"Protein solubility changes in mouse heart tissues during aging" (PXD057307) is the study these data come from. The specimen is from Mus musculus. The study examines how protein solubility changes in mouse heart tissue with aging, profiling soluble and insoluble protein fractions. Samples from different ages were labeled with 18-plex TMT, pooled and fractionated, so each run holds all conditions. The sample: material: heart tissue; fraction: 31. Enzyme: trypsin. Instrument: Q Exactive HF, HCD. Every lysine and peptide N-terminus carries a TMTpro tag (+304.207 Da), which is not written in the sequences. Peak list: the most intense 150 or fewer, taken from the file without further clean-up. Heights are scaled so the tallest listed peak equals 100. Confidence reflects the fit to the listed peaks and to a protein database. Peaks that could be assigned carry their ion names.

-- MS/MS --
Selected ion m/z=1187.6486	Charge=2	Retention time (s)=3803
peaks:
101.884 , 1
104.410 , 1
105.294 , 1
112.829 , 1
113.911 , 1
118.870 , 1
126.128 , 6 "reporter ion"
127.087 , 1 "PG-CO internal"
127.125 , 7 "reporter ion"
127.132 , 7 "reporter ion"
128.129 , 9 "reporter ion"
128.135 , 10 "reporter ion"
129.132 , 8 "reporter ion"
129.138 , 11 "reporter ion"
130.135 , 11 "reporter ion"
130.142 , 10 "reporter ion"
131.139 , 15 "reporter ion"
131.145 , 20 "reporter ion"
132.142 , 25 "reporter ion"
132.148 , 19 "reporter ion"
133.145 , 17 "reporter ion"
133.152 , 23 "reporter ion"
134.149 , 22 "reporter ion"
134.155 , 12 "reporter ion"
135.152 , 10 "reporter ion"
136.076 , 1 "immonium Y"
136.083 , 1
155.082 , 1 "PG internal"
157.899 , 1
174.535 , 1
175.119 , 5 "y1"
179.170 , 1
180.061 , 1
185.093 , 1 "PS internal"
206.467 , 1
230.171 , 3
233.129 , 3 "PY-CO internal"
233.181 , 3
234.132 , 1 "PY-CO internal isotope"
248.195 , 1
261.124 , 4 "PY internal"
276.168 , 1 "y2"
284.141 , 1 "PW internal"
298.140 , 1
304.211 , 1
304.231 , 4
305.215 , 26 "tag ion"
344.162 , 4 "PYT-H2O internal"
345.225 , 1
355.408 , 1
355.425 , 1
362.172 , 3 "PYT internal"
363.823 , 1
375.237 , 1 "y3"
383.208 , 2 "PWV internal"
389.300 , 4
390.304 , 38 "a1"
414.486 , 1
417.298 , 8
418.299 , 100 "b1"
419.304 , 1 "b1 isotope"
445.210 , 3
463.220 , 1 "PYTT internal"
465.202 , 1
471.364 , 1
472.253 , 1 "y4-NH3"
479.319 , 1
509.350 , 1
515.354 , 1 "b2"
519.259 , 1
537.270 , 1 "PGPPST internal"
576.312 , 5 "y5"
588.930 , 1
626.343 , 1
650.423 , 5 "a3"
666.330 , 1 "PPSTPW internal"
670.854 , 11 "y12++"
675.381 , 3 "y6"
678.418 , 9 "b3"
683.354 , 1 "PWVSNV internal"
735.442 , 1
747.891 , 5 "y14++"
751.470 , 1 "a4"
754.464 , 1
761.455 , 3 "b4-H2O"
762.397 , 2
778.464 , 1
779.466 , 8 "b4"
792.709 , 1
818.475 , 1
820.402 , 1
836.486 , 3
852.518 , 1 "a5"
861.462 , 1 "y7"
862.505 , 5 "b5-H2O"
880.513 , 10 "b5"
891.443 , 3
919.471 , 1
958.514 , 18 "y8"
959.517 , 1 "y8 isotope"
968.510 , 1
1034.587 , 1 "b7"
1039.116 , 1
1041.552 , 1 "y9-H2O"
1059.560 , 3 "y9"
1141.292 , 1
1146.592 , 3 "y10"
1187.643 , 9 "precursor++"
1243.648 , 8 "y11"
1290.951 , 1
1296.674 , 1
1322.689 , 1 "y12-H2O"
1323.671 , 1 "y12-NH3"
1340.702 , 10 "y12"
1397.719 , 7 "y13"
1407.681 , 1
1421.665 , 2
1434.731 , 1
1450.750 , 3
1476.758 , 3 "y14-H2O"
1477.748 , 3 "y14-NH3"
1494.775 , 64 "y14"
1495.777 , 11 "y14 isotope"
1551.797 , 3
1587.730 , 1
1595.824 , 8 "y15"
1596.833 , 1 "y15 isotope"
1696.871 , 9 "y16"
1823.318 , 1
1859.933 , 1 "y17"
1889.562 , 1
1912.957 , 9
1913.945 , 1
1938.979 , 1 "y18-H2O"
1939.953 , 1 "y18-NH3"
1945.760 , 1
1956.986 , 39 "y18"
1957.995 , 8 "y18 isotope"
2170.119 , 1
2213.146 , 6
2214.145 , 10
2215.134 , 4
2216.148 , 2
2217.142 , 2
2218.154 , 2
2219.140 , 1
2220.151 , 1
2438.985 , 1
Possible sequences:
1) LPYTTPGPPSTPWVSNVTR (0.99)
Monoisotopic mass: 2373.2653 Da | Error: +7.3 ppm | Bonds covered: 17 of 18 | Organism: Mus musculus | Observed mass: 2373.283 Da | Order not fixed by the main ion series: S15-N16